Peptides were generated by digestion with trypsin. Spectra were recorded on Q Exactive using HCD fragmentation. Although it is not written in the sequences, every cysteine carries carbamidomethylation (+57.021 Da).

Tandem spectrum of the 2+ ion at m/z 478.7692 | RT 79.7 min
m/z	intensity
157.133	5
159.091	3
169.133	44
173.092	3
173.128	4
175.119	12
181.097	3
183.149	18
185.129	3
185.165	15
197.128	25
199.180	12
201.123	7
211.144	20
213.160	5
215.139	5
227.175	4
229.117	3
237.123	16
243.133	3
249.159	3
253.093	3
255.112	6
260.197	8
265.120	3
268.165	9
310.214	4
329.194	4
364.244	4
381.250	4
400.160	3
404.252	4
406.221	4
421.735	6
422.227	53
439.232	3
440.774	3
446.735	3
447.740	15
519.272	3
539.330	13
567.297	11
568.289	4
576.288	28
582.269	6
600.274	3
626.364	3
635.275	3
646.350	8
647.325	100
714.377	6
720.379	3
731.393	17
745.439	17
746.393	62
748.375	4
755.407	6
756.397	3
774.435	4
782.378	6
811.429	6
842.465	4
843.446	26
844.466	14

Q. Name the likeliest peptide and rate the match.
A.
1) LPVAGWGTR [near certain, 99%]

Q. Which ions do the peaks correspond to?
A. {"y6": 647.325, "y7": 746.393, "y8^2": 422.227, "int. PV-CO": 169.133, "y5": 576.288, "y8": 843.446, "int. PV": 197.128, "b2": 211.144, "a2": 183.149, "y1": 175.119, "int. PVA": 268.165, "b3": 310.214, "int. PVAGWG": 568.289, "b4": 381.250, "y4": 519.272, "immonium W": 159.091}

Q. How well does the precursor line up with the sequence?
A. From the calculated m/z, 478.7693, an error of -0.1 ppm follows.